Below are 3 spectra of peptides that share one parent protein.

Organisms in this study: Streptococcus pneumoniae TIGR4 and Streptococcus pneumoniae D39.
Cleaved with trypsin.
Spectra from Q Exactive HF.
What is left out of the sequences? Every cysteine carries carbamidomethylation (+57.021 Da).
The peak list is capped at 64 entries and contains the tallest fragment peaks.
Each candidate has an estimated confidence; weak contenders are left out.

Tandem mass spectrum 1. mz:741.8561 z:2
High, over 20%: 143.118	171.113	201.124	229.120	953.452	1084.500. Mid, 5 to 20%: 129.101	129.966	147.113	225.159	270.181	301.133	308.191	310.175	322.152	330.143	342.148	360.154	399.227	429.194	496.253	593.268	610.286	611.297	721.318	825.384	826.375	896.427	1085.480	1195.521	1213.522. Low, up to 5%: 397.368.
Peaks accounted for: 147.113 y1+ | 310.175 y2+ | 496.253 y3+ | 610.286 y4+ | 825.384 y6+ | 896.427 y7+ | 953.452 y8+ | 1084.500 y9+ | 1213.522 y10+ | 171.113 b2+ | 270.181 b3+ | 399.227 b4+ | 129.101 y1-H2O+ | 593.268 y4-NH3+ | 721.318 y5-NH3+ | 1195.521 y10-H2O+ | 143.118 a2+ | 201.124 internal VE-CO | 229.120 internal VE | 330.143 internal SQN
Peptide call: VAVEMGASQNWYK
Confidence: confident
Close rivals: n/a

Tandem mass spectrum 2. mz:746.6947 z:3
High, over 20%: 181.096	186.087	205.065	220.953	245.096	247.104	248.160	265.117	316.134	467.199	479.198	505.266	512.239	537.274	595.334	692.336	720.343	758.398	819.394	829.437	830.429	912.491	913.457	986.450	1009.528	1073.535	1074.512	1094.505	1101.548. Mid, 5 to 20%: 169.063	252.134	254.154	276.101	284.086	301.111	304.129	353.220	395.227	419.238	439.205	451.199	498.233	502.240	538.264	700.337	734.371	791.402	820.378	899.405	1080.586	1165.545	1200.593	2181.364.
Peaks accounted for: 248.160 y2+ | 395.227 y3+ | 595.334 y5+ | 758.398 y6+ | 829.437 y7+ | 1073.535 y9+ | 537.274 y9++ | 186.087 b2+ | 467.199 b5+ | 720.343 b8+ | 819.394 b9+ | 512.239 b11++ | 1094.505 b12+ | 1165.545 b13+ | 1009.528 y9-CH4SO+ | 505.266 y9-CH4SO++ | 169.063 b2-NH3+ | 1101.548 b13-CH4SO+ | 439.205 a5+ | 276.101 internal M[+15.9949]GA | 316.134 internal APM[+15.9949] | 353.220 internal PGVV | 479.198 internal PM[+15.9949]AY
Peptide call: ANSGHPGVVM[+15.9949]GAAPM[+15.9949]AYSLFTK
Confidence: confident
Close rivals: n/a

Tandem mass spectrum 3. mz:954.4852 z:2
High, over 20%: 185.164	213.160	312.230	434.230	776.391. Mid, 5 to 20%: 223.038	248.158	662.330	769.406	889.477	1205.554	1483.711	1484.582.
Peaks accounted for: 248.158 y2+ | 434.230 y4+ | 662.330 y6+ | 776.391 y7+ | 889.477 y8+ | 1205.554 y11+ | 213.160 b2+ | 312.230 b3+ | 185.164 a2+
Peptide call: LVVLYDSNDINLDGETK
Confidence: confident
Close rivals: n/a

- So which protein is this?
  Probable transketolase (tkt, P22976, Streptococcus pneumoniae).

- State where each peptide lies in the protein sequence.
  ANSGHPGVVMGAAPMAYSLFTK (20-41), LVVLYDSNDINLDGETK (177-193), VAVEMGASQNWYK (604-616).

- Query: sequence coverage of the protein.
  8% of the sequence (52 out of 658 residues).